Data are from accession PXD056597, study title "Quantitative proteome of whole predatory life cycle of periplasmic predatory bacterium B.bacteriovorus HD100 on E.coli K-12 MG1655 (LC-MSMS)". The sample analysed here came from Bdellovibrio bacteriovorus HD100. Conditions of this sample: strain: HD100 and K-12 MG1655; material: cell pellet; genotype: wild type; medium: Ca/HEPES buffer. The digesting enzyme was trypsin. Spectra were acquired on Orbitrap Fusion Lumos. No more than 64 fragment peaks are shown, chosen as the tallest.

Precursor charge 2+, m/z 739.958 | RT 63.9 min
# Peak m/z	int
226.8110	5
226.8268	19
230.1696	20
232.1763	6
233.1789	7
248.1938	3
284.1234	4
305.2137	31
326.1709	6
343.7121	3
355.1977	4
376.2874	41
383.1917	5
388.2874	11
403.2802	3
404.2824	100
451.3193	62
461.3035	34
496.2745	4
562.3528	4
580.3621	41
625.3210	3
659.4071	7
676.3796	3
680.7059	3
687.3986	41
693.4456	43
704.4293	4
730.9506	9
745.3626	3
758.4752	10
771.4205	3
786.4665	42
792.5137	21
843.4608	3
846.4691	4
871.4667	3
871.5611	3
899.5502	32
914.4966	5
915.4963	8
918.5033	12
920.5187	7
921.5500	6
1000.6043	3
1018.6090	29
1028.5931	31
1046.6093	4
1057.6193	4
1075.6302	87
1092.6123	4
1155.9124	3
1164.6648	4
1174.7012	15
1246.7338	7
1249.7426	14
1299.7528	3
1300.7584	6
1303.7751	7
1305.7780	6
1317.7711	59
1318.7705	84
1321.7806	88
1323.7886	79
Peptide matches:
  (tmtpro)-VGPEVLEK(tmtpro) [confident]
PTMs: a TMTpro tag on the N-terminus and a TMTpro tag on K8
Theoretical neutral mass: 1477.9001 Da
Share of listed intensity explained: 57%
Backbone bonds with an ion: 7 of 7
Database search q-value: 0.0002
Source protein: S-adenosylmethionine synthase (metK, Q6MPK2)
Protein positions: 321-328
Taxon: Bdellovibrio bacteriovorus
Observed mass: 1477.901 Da
Peak identities:
404.2824 b1
1075.6302 y7
451.3193 y1
693.4456 y3
786.4665 b5
580.3621 y2
376.2874 a1
687.3986 b4
461.3035 b2
899.5502 b6
305.2137 intact tag
1028.5931 b7
1018.6090 y6
792.5137 y4
758.4752 a5
730.9506 precursor-H2O 2+
659.4071 a4
921.5500 y5
326.1709 internal PEV
383.1917 internal GPEV
284.1234 internal GPE
1057.6193 y7-H2O
562.3528 y2-H2O
1000.6043 y6-H2O
871.5611 a6